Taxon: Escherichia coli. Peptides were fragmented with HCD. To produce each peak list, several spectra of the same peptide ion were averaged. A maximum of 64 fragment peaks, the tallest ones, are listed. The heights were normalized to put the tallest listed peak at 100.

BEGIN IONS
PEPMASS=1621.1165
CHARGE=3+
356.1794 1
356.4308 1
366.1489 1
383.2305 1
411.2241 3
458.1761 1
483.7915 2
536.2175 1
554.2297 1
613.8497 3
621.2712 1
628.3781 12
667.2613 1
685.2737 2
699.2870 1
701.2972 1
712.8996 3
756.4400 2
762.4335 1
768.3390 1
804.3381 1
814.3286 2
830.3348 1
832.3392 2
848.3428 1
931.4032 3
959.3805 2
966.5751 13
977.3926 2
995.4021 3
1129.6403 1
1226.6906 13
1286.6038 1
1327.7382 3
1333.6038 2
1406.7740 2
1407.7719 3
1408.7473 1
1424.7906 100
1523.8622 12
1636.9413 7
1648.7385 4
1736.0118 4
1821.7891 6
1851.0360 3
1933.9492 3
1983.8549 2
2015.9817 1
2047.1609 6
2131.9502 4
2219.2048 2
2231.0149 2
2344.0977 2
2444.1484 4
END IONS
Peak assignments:
- y6, 628.3781
- y7 +Q, 756.4400
- y9 +PL, 966.5751
- y9^2, 483.7915
- y10 +Y, 1129.6403
- y11 +P, 1226.6906
- y11^2, 613.8497
- y12 +T, 1327.7382
- y13 +P, 1424.7906
- y13^2, 712.8996
- y14 +V, 1523.8622
- y14^2, 762.4335
- y15 +L, 1636.9413
- y16 +V, 1736.0118
- y17 +D, 1851.0360
- y19 +PV, 2047.1609
- y21 +GD, 2219.2048
- b5, 554.2297
- b6 +M, 685.2737
- b7 +F, 832.3392
- b8 +Y, 995.4021
- b42^2, 2344.0977
- y13-H2O, 1406.7740
- y13-NH3, 1407.7719
- b5-H2O, 536.2175
- b6-CH4SO, 621.2712
- b6-H2O, 667.2613
- b7-CH4SO, 768.3390
- b7-H2O, 814.3286
- b8-CH4SO, 931.4032
- b8-H2O, 977.3926
- a7, 804.3381
- int(PVDV), 411.2241
Leading candidate: FM[Oxidation]STAMFYPC[Carbamidomethyl]NYGYINHTLSLDGDPVDVLVPTPYPLQPGSVIR (fairly high); else FMSTAM[Oxidation]FYPC[Carbamidomethyl]NYGYINHTLSLDGDPVDVLVPTPYPLQPGSVIR (very low)
Too few site-determining ions to place the modification firmly.
Mods: oxidation on M2 and carbamidomethylation on C10; Molecular formula: C222H330N52O65S3; Calculated monoisotopic mass: 4860.3278 Da; Organism: Escherichia coli; Order taken from the database: F1-A5, P9-D22, G23-D24, P25-V26, P35-L36, P38-I42